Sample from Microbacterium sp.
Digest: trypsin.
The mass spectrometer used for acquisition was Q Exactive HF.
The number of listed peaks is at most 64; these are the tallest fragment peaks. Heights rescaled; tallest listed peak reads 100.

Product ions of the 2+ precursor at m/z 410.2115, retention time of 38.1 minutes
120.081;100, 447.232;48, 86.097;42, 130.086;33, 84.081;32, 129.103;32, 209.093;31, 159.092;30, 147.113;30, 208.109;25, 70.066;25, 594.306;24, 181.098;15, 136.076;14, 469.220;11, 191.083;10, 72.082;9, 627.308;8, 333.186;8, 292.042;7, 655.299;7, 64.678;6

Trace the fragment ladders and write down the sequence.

Precursor neutral mass is 818.408 Da (m/z 410.2115, charge state 2+).

We read the y series from the C-terminus, starting from water plus a proton (19.018):
y1 147.113: +128.095 = K
y2 333.186: +186.073 = W
y? 447.232: +114.046 = possibly N, or G + G
y? 594.306: +147.074 = F
From the final y ion to the full peptide (MH+): 225.11 = a gap, perhaps P + Q

Reading, N- to C-terminus: [225.11 Da]F[114.046 Da]WK (unresolved stretches are given as masses).

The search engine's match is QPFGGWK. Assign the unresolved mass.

225.11: QP, 225.111 by calculation
114.046: GG, 114.043 by calculation
Peptide mass: 818.408 Da (calculated).

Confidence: firm, 98%
Fragment matches:
| m/z | ion |
|---|---|
| 70.07 | imm. P |
| 84.08 | imm. K-NH3 |
| 120.08 | imm. F |
| 129.10 | y1-H2O |
| 130.09 | y1-NH3 |
| 147.11 | y1 |
| 159.09 | imm. W |
| 208.11 | b2-H2O |
| 209.09 | b2-NH3 |
| 333.19 | y2 |
| 447.23 | y4 |
| 469.22 | b5-H2O |
| 594.31 | y5 |
| 655.30 | b6-H2O |